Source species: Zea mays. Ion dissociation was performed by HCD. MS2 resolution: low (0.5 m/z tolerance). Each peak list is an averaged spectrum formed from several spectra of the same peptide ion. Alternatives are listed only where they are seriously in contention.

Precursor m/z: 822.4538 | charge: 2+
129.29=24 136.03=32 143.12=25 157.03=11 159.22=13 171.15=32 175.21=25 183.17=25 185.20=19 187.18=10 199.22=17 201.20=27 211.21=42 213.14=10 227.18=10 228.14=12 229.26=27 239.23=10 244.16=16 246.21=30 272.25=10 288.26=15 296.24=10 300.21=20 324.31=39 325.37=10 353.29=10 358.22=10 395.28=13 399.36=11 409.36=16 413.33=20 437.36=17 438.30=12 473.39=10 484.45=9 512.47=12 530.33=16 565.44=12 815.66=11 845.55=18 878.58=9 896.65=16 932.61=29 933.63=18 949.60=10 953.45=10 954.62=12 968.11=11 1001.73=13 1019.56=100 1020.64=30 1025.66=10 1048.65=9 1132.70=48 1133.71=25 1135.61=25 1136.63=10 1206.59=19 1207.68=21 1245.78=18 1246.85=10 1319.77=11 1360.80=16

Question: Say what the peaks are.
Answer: 143.12 a2, 159.22 Imm-W, 171.15 b2, 175.21 y1, 288.26 y2, 399.36 b4 or y3-H2O, 484.45 a5, 512.47 b5, 530.33 y4, 845.55 y6, 932.61 y7, 933.63 y7 M+1, 1019.56 y8, 1020.64 y8 M+1, 1132.70 y9, 1133.71 y9 M+1, 1245.78 y10, 1246.85 y10 M+1, 1360.80 y11

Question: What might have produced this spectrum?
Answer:
* VALDLLSSWELELR	0.99

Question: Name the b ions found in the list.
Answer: b2 and b5.

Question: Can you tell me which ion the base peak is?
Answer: m/z 1019.56: y8, the last 8 residues (SSWELELR), charge 1+.

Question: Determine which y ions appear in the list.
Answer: y1, y2, y4, y6, y7, y8, y9, y10 and y11.

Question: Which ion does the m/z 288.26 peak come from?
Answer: m/z 288.26: y2, the last 2 residues (LR), charge 1+.